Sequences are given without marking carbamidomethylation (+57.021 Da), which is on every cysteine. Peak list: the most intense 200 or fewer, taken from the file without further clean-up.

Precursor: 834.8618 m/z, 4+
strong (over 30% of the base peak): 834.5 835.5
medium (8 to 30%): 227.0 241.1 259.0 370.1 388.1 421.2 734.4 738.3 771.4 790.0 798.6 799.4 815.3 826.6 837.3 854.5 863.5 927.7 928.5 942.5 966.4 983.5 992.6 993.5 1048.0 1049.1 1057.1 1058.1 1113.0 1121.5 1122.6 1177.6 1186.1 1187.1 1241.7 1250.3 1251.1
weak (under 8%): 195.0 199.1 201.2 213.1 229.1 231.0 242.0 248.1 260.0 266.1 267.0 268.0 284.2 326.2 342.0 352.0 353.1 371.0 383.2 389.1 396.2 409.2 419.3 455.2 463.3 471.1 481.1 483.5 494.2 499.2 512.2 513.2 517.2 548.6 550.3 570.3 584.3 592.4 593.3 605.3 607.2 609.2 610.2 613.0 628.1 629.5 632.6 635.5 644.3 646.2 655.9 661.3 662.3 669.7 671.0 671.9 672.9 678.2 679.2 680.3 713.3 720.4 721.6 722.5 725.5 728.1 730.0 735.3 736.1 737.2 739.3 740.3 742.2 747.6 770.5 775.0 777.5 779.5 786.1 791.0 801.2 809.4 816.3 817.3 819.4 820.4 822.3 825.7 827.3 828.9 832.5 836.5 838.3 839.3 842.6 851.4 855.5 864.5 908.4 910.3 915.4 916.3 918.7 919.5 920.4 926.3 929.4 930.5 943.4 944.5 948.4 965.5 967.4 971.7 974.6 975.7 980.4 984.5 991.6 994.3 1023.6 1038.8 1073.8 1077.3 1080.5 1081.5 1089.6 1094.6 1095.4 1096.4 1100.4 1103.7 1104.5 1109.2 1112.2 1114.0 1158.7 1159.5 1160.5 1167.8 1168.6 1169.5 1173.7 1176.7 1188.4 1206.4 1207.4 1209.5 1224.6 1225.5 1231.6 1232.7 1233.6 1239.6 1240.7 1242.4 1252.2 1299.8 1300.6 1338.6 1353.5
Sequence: MK[+8.0142]DEPEVEEEEEEEEEEEK[+8.0142]EK[+8.0142]EEHEK[+8.0142] (confidence 0.99)
Modified residues: a heavy SILAC label on K2, a heavy SILAC label on K19, a heavy SILAC label on K21 and a heavy SILAC label on K26
Chemical formula: C110[13C]24H206N24[15N]8O63S
Intensity explained: 25%
Bond coverage: 21 of 25
Protein: Kanadaptin (SLC4A1AP, Q9BWU0)
Observed mass: 3335.418 Da
Matched peaks: y2 (284.2), b3 (383.2), y3 (421.2), b4 (512.2), y4 (550.3), b5 (609.2), y5 (679.2), y5 13C (680.3), y11^2 (734.4), b6 (738.3), b6 13C (739.3), b19^3 (798.6), y6 (815.3), b7 (837.3), b7 13C (838.3), y13^2 (863.5), y14^2 (927.7), y7 (944.5), b8 (966.4), b8 13C (967.4), y15^2 (992.6), y16^2 (1057.1), y8 (1080.5), y8 13C (1081.5), b9 (1095.4), b9 13C (1096.4), y17^2 (1121.5), y18^2 (1186.1), y9 (1209.5), b10 (1224.6), y19^2 (1250.3), y10 (1338.6), b11 (1353.5)

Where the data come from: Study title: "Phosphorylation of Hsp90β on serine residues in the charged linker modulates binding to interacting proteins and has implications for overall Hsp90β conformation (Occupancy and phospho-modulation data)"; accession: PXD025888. Species: Homo sapiens. The data come from Orbitrap Fusion. Fragment tolerance: 0.5 m/z.